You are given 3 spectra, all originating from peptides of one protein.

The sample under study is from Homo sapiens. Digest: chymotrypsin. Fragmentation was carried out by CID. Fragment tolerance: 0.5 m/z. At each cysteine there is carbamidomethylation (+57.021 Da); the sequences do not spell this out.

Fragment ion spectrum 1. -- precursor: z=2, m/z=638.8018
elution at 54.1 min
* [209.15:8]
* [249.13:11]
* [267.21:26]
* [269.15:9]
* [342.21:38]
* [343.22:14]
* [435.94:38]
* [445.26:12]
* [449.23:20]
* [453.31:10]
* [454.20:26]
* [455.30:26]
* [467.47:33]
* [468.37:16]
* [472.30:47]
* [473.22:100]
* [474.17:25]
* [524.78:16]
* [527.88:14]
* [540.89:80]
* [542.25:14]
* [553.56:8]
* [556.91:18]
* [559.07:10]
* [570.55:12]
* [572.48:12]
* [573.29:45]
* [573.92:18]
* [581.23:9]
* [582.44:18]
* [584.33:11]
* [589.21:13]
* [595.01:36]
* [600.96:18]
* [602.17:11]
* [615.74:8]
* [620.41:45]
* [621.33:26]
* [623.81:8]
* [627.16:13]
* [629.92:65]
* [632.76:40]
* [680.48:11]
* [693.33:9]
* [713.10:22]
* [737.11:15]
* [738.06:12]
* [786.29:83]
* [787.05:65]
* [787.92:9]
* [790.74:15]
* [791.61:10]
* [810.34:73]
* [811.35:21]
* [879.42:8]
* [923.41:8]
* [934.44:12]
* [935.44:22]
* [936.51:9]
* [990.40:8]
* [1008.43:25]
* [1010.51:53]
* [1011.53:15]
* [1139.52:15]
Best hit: HESIPEWEHL
Chance of being right: 0.99
Competing matches: none found
Matched peaks:
* [209.15:8] <?>
* [249.13:11] <b2-H2O>
* [267.21:26] <b2>
* [269.15:9] <y2>
* [342.21:38] <?>
* [343.22:14] <?>
* [435.94:38] <?>
* [445.26:12] <?>
* [449.23:20] <b4-H2O>
* [453.31:10] <?>
* [454.20:26] <?>
* [455.30:26] <?>
* [467.47:33] <b4>
* [468.37:16] <?>
* [472.30:47] <?>
* [473.22:100] <?>
* [474.17:25] <?>
* [524.78:16] <?>
* [527.88:14] <?>
* [540.89:80] <?>
* [542.25:14] <?>
* [553.56:8] <?>
* [556.91:18] <?>
* [559.07:10] <?>
* [570.55:12] <y9++>
* [572.48:12] <?>
* [573.29:45] <b9++>
* [573.92:18] <?>
* [581.23:9] <?>
* [582.44:18] <?>
* [584.33:11] <y4>
* [589.21:13] <?>
* [595.01:36] <?>
* [600.96:18] <?>
* [602.17:11] <?>
* [615.74:8] <?>
* [620.41:45] <?>
* [621.33:26] <?>
* [623.81:8] <?>
* [627.16:13] <?>
* [629.92:65] <p-H2O++>
* [632.76:40] <?>
* [680.48:11] <?>
* [693.33:9] <b6>
* [713.10:22] <?>
* [737.11:15] <?>
* [738.06:12] <?>
* [786.29:83] <?>
* [787.05:65] <?>
* [787.92:9] <?>
* [790.74:15] <?>
* [791.61:10] <?>
* [810.34:73] <y6>
* [811.35:21] <y6 M+1>
* [879.42:8] <b7>
* [923.41:8] <y7>
* [934.44:12] <?>
* [935.44:22] <?>
* [936.51:9] <?>
* [990.40:8] <b8-H2O>
* [1008.43:25] <b8>
* [1010.51:53] <y8>
* [1011.53:15] <y8 M+1>
* [1139.52:15] <y9>

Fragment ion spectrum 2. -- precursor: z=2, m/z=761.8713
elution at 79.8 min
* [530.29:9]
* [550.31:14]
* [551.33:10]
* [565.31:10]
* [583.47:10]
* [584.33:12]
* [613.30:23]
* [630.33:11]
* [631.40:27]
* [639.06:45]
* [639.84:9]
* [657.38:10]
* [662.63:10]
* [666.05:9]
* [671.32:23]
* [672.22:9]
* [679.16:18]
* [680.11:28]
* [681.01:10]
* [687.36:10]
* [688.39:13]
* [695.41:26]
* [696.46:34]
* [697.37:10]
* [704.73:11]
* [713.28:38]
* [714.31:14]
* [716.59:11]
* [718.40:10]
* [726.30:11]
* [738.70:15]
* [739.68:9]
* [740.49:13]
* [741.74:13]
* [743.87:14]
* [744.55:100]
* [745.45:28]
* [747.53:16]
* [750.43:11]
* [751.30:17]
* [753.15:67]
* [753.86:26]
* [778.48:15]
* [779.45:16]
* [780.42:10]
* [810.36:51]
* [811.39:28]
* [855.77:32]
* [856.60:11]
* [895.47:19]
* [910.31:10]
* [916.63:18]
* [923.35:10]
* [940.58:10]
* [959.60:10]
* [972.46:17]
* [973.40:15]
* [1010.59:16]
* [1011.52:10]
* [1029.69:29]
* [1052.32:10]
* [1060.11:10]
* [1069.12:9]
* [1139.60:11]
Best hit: VFHESIPEWEHL
Chance of being right: 0.99
Competing matches: none found
Matched peaks:
* [530.29:9] <?>
* [550.31:14] <?>
* [551.33:10] <?>
* [565.31:10] <?>
* [583.47:10] <?>
* [584.33:12] <y4>
* [613.30:23] <?>
* [630.33:11] <?>
* [631.40:27] <?>
* [639.06:45] <y10++>
* [639.84:9] <?>
* [657.38:10] <?>
* [662.63:10] <?>
* [666.05:9] <?>
* [671.32:23] <?>
* [672.22:9] <?>
* [679.16:18] <?>
* [680.11:28] <?>
* [681.01:10] <?>
* [687.36:10] <?>
* [688.39:13] <?>
* [695.41:26] <?>
* [696.46:34] <b11++>
* [697.37:10] <?>
* [704.73:11] <?>
* [713.28:38] <y5 or b6>
* [714.31:14] <?>
* [716.59:11] <?>
* [718.40:10] <?>
* [726.30:11] <?>
* [738.70:15] <?>
* [739.68:9] <?>
* [740.49:13] <?>
* [741.74:13] <?>
* [743.87:14] <?>
* [744.55:100] <?>
* [745.45:28] <?>
* [747.53:16] <?>
* [750.43:11] <?>
* [751.30:17] <?>
* [753.15:67] <p-H2O++>
* [753.86:26] <?>
* [778.48:15] <?>
* [779.45:16] <?>
* [780.42:10] <?>
* [810.36:51] <y6>
* [811.39:28] <y6 M+1>
* [855.77:32] <?>
* [856.60:11] <?>
* [895.47:19] <?>
* [910.31:10] <?>
* [916.63:18] <?>
* [923.35:10] <y7>
* [940.58:10] <?>
* [959.60:10] <?>
* [972.46:17] <?>
* [973.40:15] <?>
* [1010.59:16] <y8>
* [1011.52:10] <y8 M+1>
* [1029.69:29] <?>
* [1052.32:10] <?>
* [1060.11:10] <?>
* [1069.12:9] <?>
* [1139.60:11] <y9>

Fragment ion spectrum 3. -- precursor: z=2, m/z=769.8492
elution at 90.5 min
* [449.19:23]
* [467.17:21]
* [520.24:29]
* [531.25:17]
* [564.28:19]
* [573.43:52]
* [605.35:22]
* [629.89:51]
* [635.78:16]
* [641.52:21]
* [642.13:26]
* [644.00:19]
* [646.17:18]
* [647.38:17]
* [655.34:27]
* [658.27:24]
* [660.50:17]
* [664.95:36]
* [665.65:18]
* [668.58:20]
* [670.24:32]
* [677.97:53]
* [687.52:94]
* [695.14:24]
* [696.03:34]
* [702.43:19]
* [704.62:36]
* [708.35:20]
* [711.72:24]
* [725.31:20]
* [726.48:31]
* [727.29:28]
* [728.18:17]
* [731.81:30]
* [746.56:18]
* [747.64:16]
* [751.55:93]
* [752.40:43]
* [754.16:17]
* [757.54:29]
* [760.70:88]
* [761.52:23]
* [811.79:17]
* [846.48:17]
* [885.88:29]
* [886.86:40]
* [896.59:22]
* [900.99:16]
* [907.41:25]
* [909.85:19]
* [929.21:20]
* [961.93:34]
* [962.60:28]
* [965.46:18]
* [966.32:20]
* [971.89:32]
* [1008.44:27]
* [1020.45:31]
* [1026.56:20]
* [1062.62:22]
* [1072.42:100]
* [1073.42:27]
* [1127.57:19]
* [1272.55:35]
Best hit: HESIPEWEHLDF
Chance of being right: 0.99
Competing matches: none found
Matched peaks:
* [449.19:23] <b4-H2O>
* [467.17:21] <b4>
* [520.24:29] <?>
* [531.25:17] <y4>
* [564.28:19] <b5>
* [573.43:52] <b9++>
* [605.35:22] <?>
* [629.89:51] <b10++>
* [635.78:16] <?>
* [641.52:21] <?>
* [642.13:26] <?>
* [644.00:19] <?>
* [646.17:18] <?>
* [647.38:17] <?>
* [655.34:27] <?>
* [658.27:24] <?>
* [660.50:17] <y5>
* [664.95:36] <?>
* [665.65:18] <?>
* [668.58:20] <?>
* [670.24:32] <?>
* [677.97:53] <?>
* [687.52:94] <b11++>
* [695.14:24] <?>
* [696.03:34] <?>
* [702.43:19] <?>
* [704.62:36] <?>
* [708.35:20] <?>
* [711.72:24] <?>
* [725.31:20] <?>
* [726.48:31] <?>
* [727.29:28] <?>
* [728.18:17] <?>
* [731.81:30] <?>
* [746.56:18] <?>
* [747.64:16] <?>
* [751.55:93] <?>
* [752.40:43] <?>
* [754.16:17] <?>
* [757.54:29] <?>
* [760.70:88] <p-H2O++>
* [761.52:23] <?>
* [811.79:17] <?>
* [846.48:17] <y6>
* [885.88:29] <?>
* [886.86:40] <?>
* [896.59:22] <?>
* [900.99:16] <?>
* [907.41:25] <?>
* [909.85:19] <?>
* [929.21:20] <?>
* [961.93:34] <?>
* [962.60:28] <?>
* [965.46:18] <?>
* [966.32:20] <?>
* [971.89:32] <?>
* [1008.44:27] <b8>
* [1020.45:31] <?>
* [1026.56:20] <?>
* [1062.62:22] <?>
* [1072.42:100] <y8>
* [1073.42:27] <y8 M+1>
* [1127.57:19] <b9-H2O>
* [1272.55:35] <y10>

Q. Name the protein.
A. Lysosomal acid lipase/cholesteryl ester hydrolase (LIPA, P38571).

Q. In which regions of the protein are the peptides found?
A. VFHESIPEWEHL (364-375), HESIPEWEHL (366-375), HESIPEWEHLDF (366-377).

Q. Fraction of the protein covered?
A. A total of 14 of 399 residues (4%).